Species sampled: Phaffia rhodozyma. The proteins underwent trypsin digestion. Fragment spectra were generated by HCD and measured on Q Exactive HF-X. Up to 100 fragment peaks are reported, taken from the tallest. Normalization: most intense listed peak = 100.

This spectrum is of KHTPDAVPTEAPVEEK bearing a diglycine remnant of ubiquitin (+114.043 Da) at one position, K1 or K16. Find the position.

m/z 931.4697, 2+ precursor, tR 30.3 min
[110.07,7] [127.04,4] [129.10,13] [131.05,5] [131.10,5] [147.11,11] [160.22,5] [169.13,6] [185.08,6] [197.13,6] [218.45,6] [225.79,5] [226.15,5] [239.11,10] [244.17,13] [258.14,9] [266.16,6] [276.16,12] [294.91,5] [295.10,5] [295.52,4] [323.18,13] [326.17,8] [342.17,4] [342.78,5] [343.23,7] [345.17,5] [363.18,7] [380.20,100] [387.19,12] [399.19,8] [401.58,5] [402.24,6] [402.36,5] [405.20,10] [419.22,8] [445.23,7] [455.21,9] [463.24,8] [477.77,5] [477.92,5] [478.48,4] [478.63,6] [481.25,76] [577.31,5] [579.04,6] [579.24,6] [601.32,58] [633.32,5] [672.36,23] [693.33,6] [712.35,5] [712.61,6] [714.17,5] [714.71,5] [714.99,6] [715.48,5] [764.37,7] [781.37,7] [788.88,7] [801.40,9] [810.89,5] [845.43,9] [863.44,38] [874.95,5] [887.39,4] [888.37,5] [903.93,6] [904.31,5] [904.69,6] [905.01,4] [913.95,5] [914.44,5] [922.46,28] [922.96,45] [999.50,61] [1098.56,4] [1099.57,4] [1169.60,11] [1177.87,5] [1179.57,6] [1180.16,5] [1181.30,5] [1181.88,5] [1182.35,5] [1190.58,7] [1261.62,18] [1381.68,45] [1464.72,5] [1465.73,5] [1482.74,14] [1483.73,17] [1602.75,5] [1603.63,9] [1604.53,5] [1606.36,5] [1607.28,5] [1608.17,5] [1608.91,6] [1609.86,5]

Site: K1. Peptide: K[GG]HTPDAVPTEAPVEEK. The fragment evidence, b2+ at 380.20, b3+ at 481.25 and y9+ at 999.50, agrees with K1 but not with K16.

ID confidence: 99%
Annotation: H immonium (110.07); y1-H2O+ (129.10); y1+ (147.11); int. VP-CO (169.13); int. VP (197.13); int. HT (239.11); y2-H2O+ (258.14); y2+ (276.16); int. PVE (326.17); b2-NH3+ (363.18); b2+ (380.20); y3-H2O+ (387.19); int. PTEA (399.19); y3+ (405.20); int. PVEE (455.21); b3-H2O+ (463.24); b3+ (481.25); y5+ (601.32); y6+ (672.36); b5+ (693.33); b6+ (764.37); y7+ (801.40); b7-H2O+ (845.43); b7+ (863.44); prec-H2O++ (922.46); prec-H2O++ isotope (922.96); y9+ (999.50); y10+ (1098.56); y10+ isotope (1099.57); y11+ (1169.60); b10+ (1190.58); b11+ (1261.62); y13+ (1381.68); y14-H2O+ (1464.72); y14-H2O+ isotope (1465.73); y14+ (1482.74); y14+ isotope (1483.73); y15-NH3+ (1602.75)